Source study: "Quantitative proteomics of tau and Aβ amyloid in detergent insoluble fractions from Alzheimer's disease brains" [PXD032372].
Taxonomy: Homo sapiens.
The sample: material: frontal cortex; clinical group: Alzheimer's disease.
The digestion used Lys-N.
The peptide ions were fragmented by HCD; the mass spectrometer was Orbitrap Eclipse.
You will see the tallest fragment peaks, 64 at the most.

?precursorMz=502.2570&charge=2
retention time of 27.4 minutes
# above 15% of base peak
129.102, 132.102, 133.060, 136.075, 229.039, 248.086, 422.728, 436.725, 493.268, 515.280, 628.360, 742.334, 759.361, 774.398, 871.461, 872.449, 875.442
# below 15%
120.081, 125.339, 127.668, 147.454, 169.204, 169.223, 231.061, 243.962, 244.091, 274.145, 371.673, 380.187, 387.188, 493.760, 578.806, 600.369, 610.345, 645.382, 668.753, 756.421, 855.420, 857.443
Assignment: KIGTDIQDN [99%]
Mods: none
Molecular formula: C41H70N12O17
Calculated mass: 1002.4982 Da
Intensity explained: 25%
Backbone bonds with an ion: 4 of 8
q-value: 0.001
Organism: Homo sapiens
Observed mass: 1002.499 Da
Marked peaks: y1 = 133.060, y2-NH3 = 231.061, y2 = 248.086, internal IGTD = 387.188, b5 = 515.280, a6 = 600.369, b6-H2O = 610.345, b6 = 628.360, b7 = 756.421, b8 = 871.461